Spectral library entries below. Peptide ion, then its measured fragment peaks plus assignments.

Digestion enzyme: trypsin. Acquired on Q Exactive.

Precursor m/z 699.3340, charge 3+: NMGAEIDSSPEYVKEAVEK
120.081   37
125.071   11
129.066   27
129.102   94 y1-H2O
130.087   15 y1-NH3
136.076   42 imm Y
143.118   14
147.113   19 y1
153.066   24
155.082   10
159.076   13
166.086   10
169.133   14
170.092   100
171.113   10
173.092   14
175.119   25
185.092   9
185.165   60
197.129   25
199.108   13
199.180   10
201.087   25
201.123   19
213.159   19
215.139   20
216.574   11
218.096   49 a2
225.123   11
226.119   10
227.102   28
229.064   20 b2-NH3
229.118   21
240.134   16
243.133   11
244.129   17
246.091   56 b2
258.108   35 GAE internal
258.145   26 y2-H2O
276.155   14 y2
286.084   10 b3-NH3
303.112   30 b3
316.114   12
322.187   16
340.151   13
390.165   19 PEY internal
446.261   12 y4
489.232   10 PEYV internal
575.304   16 y5
596.315   37 y10++
651.312   13
687.307   13
703.399   26 y6
741.364   14
802.469   14 y7
817.408   10
880.375   13
916.482   12
965.531   14 y8
993.468   9
1045.527   9
1156.537   11
1191.627   31 y10
1257.569   13
Confidence: secure

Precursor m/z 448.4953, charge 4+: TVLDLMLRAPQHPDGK
120.081   5
128.107   11
129.102   22 y1-H2O
130.086   3 y1-NH3
136.076   3
141.102   3
147.113   3 y1
155.118   3
157.133   3
169.133   3
173.128   100 a2
183.076   3
183.113   14 b2-H2O
185.164   4
186.123   5 y2-H2O
188.070   3
189.073   3
199.625   4
201.123   36 b2
204.134   29 y2
213.087   7 PD internal
215.139   3
217.136   4
229.118   15 LD internal
235.119   4 HP internal
270.109   6 PDG internal
275.176   6
288.118   6
301.151   3 y3-H2O
312.691   3
317.701   4
319.160   8 y3
332.133   4
360.030   3
360.228   7
361.026   5
362.026   7
398.203   12 y4-H2O
402.754   14
411.759   6
416.214   35 y4
440.271   3
472.277   3
535.263   3 y5-H2O
553.273   3 y5
559.808   4 y10++
580.308   3
625.328   8 y11++
629.339   3
681.869   7 y12++
697.381   4
703.400   3
739.384   5 y13++
778.386   3 y7
782.471   3
806.444   4
810.460   7
834.437   6
897.499   3
919.532   6
925.490   7
947.528   9
1034.560   7
1062.554   9
Confidence: secure

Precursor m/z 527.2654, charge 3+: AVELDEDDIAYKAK
120.081   37
129.066   6
129.102   100 y1-H2O
130.086   9 y1-NH3
136.076   44 imm Y
141.066   5
143.118   96 a2
147.113   12 y1
155.118   6
156.076   6
171.113   31 b2
175.071   6
175.119   8
178.086   8
181.060   6
183.113   9
183.149   7
185.165   21
186.124   7
193.082   8
197.128   25
199.072   5
200.139   13 y2-H2O
201.123   33 y2-NH3
213.160   6
215.139   38
216.477   7
217.081   16
218.150   16 y2
223.108   71
225.123   16
226.155   9
229.118   23
240.133   8
243.133   7
245.076   24
249.098   6
267.109   8
269.160   24
284.135   7
292.166   11
300.156   12 b3
330.165   6
340.150   8
340.189   5
342.091   7 DED-H2O internal
346.246   14 y3
360.103   9 DED internal
363.201   7 AYK internal
415.184   8 DDIA internal
434.240   8 AYKA internal
475.131   10 DEDD internal
509.309   16 y4
529.231   7
580.346   26 y5
658.276   13
659.263   6
674.242   5
693.437   7 y6
728.342   7
805.331   10
808.464   7 y7
923.487   8 y8
1167.560   8 y10
Confidence: secure